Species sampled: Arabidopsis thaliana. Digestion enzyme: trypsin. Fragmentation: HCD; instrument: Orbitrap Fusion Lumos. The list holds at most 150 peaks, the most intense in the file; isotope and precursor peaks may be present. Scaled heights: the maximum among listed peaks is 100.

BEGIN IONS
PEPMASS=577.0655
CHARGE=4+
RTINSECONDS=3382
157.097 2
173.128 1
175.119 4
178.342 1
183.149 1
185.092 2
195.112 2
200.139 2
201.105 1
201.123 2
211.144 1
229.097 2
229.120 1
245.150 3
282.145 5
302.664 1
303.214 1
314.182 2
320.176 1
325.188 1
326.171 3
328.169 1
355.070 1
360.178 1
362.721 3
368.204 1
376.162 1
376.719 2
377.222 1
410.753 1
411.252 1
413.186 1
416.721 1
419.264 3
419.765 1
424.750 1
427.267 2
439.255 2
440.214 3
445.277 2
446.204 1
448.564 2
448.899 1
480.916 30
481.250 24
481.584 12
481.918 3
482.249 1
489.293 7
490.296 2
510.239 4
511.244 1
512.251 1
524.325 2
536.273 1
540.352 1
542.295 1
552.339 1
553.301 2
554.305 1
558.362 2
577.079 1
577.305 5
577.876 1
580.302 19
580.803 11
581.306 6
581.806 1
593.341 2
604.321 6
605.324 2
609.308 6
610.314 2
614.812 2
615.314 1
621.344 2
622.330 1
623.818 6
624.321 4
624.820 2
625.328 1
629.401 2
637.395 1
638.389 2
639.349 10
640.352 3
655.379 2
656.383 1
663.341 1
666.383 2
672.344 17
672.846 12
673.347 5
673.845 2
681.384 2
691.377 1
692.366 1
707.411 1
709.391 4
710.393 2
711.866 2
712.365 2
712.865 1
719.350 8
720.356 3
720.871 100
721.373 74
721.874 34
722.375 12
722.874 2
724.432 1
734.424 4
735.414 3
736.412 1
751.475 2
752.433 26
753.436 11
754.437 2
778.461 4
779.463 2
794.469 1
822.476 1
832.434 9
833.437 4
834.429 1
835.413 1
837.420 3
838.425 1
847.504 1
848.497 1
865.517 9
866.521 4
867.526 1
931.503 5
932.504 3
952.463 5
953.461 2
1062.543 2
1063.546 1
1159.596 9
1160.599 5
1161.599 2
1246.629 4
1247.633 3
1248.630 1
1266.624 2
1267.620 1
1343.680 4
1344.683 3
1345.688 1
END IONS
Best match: AKNPLDLLPPSPMVLDDWKR - 0.99
PTMs: none | Chemical formula: C105H169N27O29S | Theoretical neutral mass: 2304.2300 Da | Share of listed intensity explained: 87% | Bond coverage: 17 of 19 | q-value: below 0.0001 | Measured neutral mass: 2304.233 Da | Stretches of unproven order: A1-K2, P4-L5
Assigned peaks:
157.097 int(PS-CO)
175.119 y1
183.149 int(PL-CO)
185.092 int(PS)
195.112 int(PP)
200.139 b2
201.123 int(LD-CO)
211.144 int(PL)
229.120 int(LD)
245.150 y3^2+
282.145 int(PPS)
302.664 y4^2+
303.214 y2
314.182 b3
320.176 b6^2+
325.188 int(NPL)
326.171 int(PLD)
328.169 int(PMV)
360.178 y5^2+
368.204 b7-NH3^2+
376.719 b7^2+
377.222 b7^2+ iso1
413.186 int(PSPM)
416.721 y6^2+
424.750 b8-NH3^2+
439.255 int(PLDL)
440.214 int(NPLD)
448.564 y11^3+
448.899 y11^3+ iso1
480.916 y12^3+
481.250 y12^3+ iso1
481.584 y12^3+ iso2
481.918 y12^3+ iso3
489.293 y3
490.296 y3 iso1
510.239 int(PPSPM)
511.244 int(PPSPM) iso1
512.251 int(PSPMV)
524.325 b5
552.339 int(PLDLL)
580.302 y9^2+
580.803 y9^2+ iso1
581.306 y9^2+ iso2
581.806 y9^2+ iso3
604.321 y4
605.324 y4 iso1
609.308 int(PPSPMV)
610.314 int(PPSPMV) iso1
614.812 y10-H2O^2+
615.314 y10-H2O^2+ iso1
621.344 b6-H2O
623.818 y10^2+
624.321 y10^2+ iso1
624.820 y10^2+ iso2
639.349 b6
640.352 b6 iso1
663.341 y11-H2O^2+
672.344 y11^2+
672.846 y11^2+ iso1
673.347 y11^2+ iso2
673.845 y11^2+ iso3
711.866 y12-H2O^2+
712.365 y12-NH3^2+
712.865 y12-NH3^2+ iso1
719.350 y5
720.356 y5 iso1
720.871 y12^2+
721.373 y12^2+ iso1
721.874 y12^2+ iso2
722.375 y12^2+ iso3
724.432 a7
734.424 b7-H2O
752.433 b7
753.436 b7 iso1
754.437 b7 iso2
832.434 y6
833.437 y6 iso1
847.504 b8-H2O
848.497 b8-NH3
865.517 b8
866.521 b8 iso1
867.526 b8 iso2
931.503 y7
932.504 y7 iso1
1062.543 y8
1063.546 y8 iso1
1159.596 y9
1160.599 y9 iso1
1161.599 y9 iso2
1246.629 y10
1247.633 y10 iso1
1248.630 y10 iso2
1343.680 y11
1344.683 y11 iso1
1345.688 y11 iso2